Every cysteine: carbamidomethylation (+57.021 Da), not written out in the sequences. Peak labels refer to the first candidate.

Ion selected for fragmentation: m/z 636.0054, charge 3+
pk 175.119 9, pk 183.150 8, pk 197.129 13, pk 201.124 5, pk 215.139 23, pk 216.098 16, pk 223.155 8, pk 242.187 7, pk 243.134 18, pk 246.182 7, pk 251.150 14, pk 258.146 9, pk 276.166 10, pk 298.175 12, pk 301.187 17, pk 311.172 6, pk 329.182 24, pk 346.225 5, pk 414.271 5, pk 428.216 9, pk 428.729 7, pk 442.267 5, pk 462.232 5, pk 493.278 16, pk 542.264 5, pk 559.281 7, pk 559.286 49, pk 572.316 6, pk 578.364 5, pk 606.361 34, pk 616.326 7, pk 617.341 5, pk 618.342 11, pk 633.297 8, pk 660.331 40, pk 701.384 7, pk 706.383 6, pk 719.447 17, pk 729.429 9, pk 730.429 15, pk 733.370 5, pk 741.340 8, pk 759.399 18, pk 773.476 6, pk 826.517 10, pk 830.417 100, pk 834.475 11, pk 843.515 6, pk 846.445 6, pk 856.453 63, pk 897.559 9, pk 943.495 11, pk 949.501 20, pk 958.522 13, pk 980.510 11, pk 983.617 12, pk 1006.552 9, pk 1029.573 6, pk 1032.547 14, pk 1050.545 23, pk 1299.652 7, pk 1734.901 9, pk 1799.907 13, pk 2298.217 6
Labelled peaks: 175.119 -> y1, 223.155 -> a2, 251.150 -> b2, 276.166 -> y2, 298.175 -> internal TPV, 346.225 -> b3-18, 428.729 -> y8^2, 462.232 -> y4, 493.278 -> b4, 559.281 -> y5, 578.364 -> a5, 606.361 -> b5, 660.331 -> y6, 719.447 -> b6, 759.399 -> y7, 834.475 -> b7, 856.453 -> y8, 949.501 -> b8, 1050.545 -> b9
Candidates, best first:
- HLLELIDDTPVTPGETR, probability 90%
Precursor error: +5.2 ppm; Share of listed intensity explained: 37%; Cleavages seen: 13 of 16; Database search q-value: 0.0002; Source protein: Sphingolipid long chain base-responsive protein LSP1 (BJF96_g4324, A0A2J8EMD4); Observed mass: 1904.994 Da

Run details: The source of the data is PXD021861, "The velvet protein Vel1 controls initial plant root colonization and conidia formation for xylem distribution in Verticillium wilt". Biological source: Verticillium dahliae JR2. Experimental condition: strain: JR2; material: mycelium; medium: potato dextrose medium; time: 72 h growth; extract: GFP-Trap affinity pull-down. Digested with trypsin. The peptides were measured on Q Exactive HF. Processing: isotope clusters collapsed and converted to charge 1; other peaks left as measured.